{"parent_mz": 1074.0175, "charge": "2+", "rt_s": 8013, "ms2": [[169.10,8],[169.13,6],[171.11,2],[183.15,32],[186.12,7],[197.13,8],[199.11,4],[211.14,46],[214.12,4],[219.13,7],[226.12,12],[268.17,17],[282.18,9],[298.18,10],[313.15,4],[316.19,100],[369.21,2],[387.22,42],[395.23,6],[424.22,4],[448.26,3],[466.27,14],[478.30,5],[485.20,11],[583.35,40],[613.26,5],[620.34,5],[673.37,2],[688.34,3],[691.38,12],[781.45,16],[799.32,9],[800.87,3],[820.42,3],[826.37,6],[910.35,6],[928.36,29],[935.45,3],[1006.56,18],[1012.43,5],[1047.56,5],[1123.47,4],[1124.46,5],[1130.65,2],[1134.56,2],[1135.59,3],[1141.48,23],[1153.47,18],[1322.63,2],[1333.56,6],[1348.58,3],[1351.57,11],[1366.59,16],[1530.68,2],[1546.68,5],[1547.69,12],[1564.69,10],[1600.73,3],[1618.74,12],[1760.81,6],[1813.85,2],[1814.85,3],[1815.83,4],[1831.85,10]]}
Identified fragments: none
Best hit: no peptide assigned

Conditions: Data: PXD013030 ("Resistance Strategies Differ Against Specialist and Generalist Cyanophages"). The sample: organism: Synechococcus; treatment: cyanophage infection. Protease used: trypsin. Mass spectrometer Q Exactive, fragmentation HCD.